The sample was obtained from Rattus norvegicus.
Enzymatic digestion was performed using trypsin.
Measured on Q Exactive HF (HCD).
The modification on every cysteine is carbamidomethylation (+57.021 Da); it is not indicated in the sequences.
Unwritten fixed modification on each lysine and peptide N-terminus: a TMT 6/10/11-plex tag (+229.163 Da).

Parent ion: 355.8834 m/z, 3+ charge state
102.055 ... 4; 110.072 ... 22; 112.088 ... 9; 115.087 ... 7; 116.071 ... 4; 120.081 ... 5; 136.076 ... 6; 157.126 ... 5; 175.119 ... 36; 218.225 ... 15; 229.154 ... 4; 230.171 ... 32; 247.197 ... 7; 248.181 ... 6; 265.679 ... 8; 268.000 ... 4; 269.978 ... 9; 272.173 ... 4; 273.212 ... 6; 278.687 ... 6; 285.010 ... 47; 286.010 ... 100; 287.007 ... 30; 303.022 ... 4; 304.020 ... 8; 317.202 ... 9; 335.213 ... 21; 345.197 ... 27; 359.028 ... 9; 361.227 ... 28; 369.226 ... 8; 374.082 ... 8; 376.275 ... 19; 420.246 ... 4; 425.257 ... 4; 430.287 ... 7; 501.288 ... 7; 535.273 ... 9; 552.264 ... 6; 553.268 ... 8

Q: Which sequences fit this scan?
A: {"DPVRPPR": 0.90}

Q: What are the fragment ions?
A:
ion	m/z
y1+	175.119
y2+	272.173
y3+	369.226
y6++	361.227
b1+	345.197
a1+	317.202
imm R-NH3	112.088
cleaved tag	230.171

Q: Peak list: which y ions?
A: y1, y2, y3 and y6.